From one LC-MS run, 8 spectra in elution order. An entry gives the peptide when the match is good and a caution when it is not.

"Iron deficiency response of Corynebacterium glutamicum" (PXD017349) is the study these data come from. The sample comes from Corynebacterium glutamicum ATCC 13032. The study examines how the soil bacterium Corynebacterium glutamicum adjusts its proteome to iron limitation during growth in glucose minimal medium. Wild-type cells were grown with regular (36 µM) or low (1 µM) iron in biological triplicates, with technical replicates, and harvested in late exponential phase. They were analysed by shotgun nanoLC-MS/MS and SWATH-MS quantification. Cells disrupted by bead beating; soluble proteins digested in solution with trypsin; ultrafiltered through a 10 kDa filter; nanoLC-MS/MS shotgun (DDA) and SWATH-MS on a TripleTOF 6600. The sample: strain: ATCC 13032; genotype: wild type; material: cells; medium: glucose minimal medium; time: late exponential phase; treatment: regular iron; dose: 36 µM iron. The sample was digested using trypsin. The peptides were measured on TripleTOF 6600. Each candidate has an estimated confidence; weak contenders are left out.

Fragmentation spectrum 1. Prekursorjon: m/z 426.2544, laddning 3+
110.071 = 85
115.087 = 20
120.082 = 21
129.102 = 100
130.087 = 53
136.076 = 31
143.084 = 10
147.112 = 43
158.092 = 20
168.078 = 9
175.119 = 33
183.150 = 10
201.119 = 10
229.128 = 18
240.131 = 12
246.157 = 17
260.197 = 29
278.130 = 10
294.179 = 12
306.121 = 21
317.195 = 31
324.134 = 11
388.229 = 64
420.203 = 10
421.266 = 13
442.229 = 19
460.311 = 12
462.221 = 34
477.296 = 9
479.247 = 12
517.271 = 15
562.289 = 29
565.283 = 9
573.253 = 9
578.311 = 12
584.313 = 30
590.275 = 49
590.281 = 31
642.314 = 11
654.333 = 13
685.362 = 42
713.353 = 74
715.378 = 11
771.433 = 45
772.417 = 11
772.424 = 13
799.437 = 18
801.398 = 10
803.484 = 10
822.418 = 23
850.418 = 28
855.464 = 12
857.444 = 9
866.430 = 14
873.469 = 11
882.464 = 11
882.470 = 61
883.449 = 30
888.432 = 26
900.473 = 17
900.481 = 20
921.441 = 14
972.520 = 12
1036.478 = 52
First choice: QGHRQPLTVLK
Confidence in the match: high
Theoretical neutral mass: 1275.7412 Da
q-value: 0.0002
From protein: Large ribosomal subunit protein bL21 (rplU, Q8NN50)
Protein's organism: Corynebacterium glutamicum
Measured neutral mass: 1275.741 Da
Identified fragments: 110.071 immonium H; 129.102 y1-H2O; 130.087 y1-NH3; 147.112 y1; 158.092 a2; 168.078 b2-H2O; 260.197 y2; 306.121 b3-NH3; 460.311 y4; 462.221 b4-NH3; 479.247 b4; 590.281 b5-NH3; 799.437 b7-H2O; 900.481 b8-H2O
Further peaks fit a co-eluting peptide: VREAQEHADYIAAAR, 4+, precursor 425.72. Ions: 175.119 y1; 246.157 y2; 317.195 y3; 388.229 y4; 584.313 b5; 713.353 b6; 850.418 b7; 1036.478 b9

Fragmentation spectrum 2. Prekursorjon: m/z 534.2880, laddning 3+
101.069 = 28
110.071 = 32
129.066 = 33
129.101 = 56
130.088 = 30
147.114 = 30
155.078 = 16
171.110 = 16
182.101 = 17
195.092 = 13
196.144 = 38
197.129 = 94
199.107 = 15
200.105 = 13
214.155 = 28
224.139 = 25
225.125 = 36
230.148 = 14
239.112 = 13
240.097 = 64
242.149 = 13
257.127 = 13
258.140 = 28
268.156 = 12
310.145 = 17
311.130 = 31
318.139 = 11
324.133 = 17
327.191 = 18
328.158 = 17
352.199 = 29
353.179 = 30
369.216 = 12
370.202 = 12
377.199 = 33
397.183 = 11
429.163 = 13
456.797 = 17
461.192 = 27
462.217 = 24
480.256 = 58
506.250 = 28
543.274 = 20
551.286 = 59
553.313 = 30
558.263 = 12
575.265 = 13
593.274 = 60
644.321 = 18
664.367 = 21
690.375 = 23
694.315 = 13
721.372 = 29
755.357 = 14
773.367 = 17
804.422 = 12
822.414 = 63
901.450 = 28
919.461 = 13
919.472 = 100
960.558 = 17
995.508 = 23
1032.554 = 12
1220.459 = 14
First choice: QLQQALPTKSETEK
Confidence in the match: very high
Theoretical neutral mass: 1599.8468 Da
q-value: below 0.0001
From protein: DoxX family protein (Cgl1374, Q8NQQ2)
Protein's organism: Corynebacterium glutamicum
Measured neutral mass: 1599.842 Da
Identified fragments: 101.069 a1; 129.101 y1-H2O; 130.088 y1-NH3; 147.114 y1; 199.107 int PT; 214.155 a2; 224.139 b2-H2O; 225.125 b2-NH3; 230.148 int TK; 242.149 b2; 258.140 y2-H2O; 328.158 int QQA; 352.199 b3-H2O; 353.179 b3-NH3; 370.202 b3; 377.199 y3; 480.256 b4-H2O; 506.250 y4; 543.274 int PTKSE; 551.286 b5-H2O; 575.265 y5-H2O; 593.274 y5; 644.321 int PTKSET; 664.367 b6-H2O; 721.372 y6; 804.422 y7-H2O; 822.414 y7; 901.450 y8-H2O; 919.472 y8; 1032.554 y9

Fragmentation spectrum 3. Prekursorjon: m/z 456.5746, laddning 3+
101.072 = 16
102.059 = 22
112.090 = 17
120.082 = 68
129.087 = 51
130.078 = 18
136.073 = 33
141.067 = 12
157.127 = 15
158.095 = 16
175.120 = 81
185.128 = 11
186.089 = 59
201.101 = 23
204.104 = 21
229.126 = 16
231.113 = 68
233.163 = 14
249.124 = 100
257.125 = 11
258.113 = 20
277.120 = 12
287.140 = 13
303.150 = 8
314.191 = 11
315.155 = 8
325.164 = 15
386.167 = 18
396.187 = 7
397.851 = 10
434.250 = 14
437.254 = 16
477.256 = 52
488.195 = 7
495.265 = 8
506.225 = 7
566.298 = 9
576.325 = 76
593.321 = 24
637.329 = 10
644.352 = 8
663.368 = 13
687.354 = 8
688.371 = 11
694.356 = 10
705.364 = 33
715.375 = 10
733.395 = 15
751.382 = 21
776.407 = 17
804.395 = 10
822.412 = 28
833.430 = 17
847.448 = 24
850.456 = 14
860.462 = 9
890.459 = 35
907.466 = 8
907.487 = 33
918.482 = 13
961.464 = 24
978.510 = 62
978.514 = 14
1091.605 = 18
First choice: EFIAGGAEVYRR
Confidence in the match: high
Theoretical neutral mass: 1366.6993 Da
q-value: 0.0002
From protein: Phosphomethylpyrimidine synthase (thiC, Q8NQW7)
Protein's organism: Corynebacterium glutamicum
Measured neutral mass: 1366.702 Da
Identified fragments: 120.082 immonium F; 136.073 immonium Y; 158.095 y1-NH3; 175.120 y1; 185.128 int IA; 186.089 int AGG; 249.124 a2; 257.125 int AGGA; 277.120 b2; 314.191 y2-NH3; 477.256 y3-NH3; 576.325 y4-NH3; 705.364 y5-NH3; 776.407 y6-NH3; 833.430 y7-NH3; 850.456 y7; 890.459 y8-NH3; 907.466 y8; 978.510 y9; 1091.605 y10

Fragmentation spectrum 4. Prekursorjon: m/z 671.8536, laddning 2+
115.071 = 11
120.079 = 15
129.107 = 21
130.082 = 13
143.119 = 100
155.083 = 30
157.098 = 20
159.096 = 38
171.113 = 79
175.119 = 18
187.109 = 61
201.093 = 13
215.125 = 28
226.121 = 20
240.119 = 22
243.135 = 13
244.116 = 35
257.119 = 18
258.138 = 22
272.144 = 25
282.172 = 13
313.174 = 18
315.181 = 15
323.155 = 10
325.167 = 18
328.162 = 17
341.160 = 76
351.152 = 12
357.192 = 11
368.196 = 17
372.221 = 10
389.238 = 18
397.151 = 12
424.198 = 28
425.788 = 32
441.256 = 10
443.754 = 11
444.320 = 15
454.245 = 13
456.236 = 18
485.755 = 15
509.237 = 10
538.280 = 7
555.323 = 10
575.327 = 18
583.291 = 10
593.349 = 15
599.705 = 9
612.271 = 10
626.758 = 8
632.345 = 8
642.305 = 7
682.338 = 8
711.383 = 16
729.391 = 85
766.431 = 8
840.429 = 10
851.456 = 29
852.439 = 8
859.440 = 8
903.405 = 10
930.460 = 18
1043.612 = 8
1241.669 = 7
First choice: AVATAAEPGWLEK
Confidence in the match: high
Theoretical neutral mass: 1341.6929 Da
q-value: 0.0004
From protein: L-glutamate gamma-semialdehyde dehydrogenase (Cgl0099, Q8NU48)
Protein's organism: Corynebacterium glutamicum
Measured neutral mass: 1341.693 Da
Identified fragments: 143.119 a2; 171.113 b2; 341.160 int PGW; 357.192 int GWL; 389.238 y3; 454.245 int PGWL; 456.236 y8-H2O²⁺; 575.327 y4; 583.291 int PGWLE; 632.345 y5; 711.383 y6-H2O; 729.391 y6; 840.429 y7-H2O

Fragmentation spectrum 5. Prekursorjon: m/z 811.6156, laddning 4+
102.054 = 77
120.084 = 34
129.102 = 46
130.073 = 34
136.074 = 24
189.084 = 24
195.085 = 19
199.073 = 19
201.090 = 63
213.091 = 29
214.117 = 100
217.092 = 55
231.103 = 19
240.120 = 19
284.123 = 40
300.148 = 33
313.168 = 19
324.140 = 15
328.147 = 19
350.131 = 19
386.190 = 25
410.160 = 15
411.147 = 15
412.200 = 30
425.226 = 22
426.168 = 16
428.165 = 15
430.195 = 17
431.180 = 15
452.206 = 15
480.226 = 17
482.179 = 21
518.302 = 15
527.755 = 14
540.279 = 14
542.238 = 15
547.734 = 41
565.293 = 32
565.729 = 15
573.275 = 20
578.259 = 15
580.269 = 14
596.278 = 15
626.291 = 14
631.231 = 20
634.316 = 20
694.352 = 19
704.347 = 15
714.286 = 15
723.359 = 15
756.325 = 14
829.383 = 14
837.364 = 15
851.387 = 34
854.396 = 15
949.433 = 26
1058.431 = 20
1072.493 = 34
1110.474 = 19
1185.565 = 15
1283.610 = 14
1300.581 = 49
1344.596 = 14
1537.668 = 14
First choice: VNVKDSEGNEIDPKEYFGEEEVAETESEA
Confidence in the match: low
Measured neutral mass: 3242.433 Da
Identified fragments: 102.054 immonium E; 120.084 immonium F; 136.074 immonium Y; 201.090 y2-H2O; 214.117 b2; 313.168 b6-H2O²⁺; 829.383 b8; 1072.493 b10; 1185.565 b11; 1300.581 b12; 1344.596 y24²⁺

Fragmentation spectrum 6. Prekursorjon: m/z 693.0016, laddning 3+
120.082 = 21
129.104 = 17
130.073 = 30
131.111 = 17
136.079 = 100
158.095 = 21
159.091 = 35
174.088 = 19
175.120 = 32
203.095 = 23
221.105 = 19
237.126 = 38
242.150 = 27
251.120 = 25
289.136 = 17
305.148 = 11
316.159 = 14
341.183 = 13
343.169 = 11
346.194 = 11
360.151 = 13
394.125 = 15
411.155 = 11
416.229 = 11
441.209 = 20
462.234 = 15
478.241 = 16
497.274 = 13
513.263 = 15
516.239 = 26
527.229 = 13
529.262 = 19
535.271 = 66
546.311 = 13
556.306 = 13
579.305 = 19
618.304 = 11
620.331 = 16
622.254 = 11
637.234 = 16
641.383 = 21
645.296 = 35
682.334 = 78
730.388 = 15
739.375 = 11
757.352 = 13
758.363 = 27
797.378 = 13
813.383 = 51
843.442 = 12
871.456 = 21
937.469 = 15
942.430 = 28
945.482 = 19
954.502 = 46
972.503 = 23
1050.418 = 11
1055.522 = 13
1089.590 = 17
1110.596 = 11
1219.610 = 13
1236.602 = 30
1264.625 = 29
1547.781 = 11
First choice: TEEREILTYEMFGTAMR
Confidence in the match: high
Theoretical neutral mass: 2075.9656 Da
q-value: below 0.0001
From protein: Predicted phosphoribosyltransferases (Cgl1468, Q8NQG7)
Protein's organism: Corynebacterium glutamicum
Measured neutral mass: 2075.983 Da
Identified fragments: 120.082 immonium F; 136.079 immonium Y; 158.095 y1-NH3; 175.120 y1; 289.136 y2-NH3; 478.241 y4; 516.239 b4; 535.271 y5; 645.296 b5; 682.334 y6; 758.363 b6; 813.383 y7; 871.456 b7; 942.430 y8; 954.502 b8-H2O; 972.503 b8; 1264.625 b10

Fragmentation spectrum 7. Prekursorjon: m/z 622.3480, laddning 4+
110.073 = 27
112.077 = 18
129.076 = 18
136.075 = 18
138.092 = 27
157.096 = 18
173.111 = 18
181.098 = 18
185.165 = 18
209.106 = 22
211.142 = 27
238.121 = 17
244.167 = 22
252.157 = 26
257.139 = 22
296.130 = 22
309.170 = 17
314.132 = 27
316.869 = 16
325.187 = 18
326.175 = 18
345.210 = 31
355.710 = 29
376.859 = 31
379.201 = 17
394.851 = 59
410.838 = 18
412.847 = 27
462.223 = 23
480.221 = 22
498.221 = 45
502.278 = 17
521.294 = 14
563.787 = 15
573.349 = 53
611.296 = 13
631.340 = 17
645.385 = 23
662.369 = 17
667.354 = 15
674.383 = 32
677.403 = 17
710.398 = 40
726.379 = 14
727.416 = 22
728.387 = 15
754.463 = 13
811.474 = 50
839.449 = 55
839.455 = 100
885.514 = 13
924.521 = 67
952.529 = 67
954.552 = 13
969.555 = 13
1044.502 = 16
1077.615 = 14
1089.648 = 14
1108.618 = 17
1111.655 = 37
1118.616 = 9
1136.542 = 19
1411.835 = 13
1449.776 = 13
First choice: RVVAFHELPSPTDLIAANPLTPK
Confidence in the match: high
Theoretical neutral mass: 2485.3693 Da
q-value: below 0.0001
From protein: Phospho-2-dehydro-3-deoxyheptonate aldolase (aroG, P35170)
Protein's organism: Corynebacterium glutamicum
Measured neutral mass: 2485.363 Da
Identified fragments: 110.073 immonium H; 173.111 y3²⁺; 244.167 y2; 325.187 int NPL; 345.210 y3; 355.710 b6²⁺; 498.221 int PSPTD; 573.349 b5; 710.398 b6; 811.474 y8; 839.455 b7; 952.529 b8; 1118.616 b10-H2O; 1449.776 b13

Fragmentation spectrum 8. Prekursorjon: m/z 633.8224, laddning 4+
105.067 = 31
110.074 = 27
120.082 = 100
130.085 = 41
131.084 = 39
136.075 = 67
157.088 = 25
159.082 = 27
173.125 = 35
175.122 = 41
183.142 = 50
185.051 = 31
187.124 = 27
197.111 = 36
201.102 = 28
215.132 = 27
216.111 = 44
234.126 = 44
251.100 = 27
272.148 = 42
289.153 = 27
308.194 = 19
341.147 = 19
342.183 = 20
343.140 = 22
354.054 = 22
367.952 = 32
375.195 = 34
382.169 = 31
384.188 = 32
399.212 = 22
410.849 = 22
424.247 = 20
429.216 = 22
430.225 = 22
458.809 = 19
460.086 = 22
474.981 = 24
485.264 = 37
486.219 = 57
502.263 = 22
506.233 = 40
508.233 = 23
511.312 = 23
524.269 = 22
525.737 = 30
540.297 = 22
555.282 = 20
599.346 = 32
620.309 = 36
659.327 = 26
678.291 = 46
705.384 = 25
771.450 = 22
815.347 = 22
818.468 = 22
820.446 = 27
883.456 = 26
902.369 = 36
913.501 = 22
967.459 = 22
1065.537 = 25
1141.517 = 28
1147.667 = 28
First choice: NFLTTLLLSQGTPMLSHGDEMAR
Confidence in the match: high
Theoretical neutral mass: 2531.2512 Da
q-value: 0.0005
From protein: Pullulanase and related glycosidases (Cgl2107, Q8NNT0)
Protein's organism: Corynebacterium glutamicum
Measured neutral mass: 2531.260 Da
Identified fragments: 110.074 immonium H; 120.082 immonium F; 175.122 y1; 234.126 a2; 342.183 int PML; 375.195 b3; 384.188 int QGTP; 429.216 int PMLS; 506.233 y4; 508.233 y9²⁺; 678.291 y6; 815.347 y7; 902.369 y8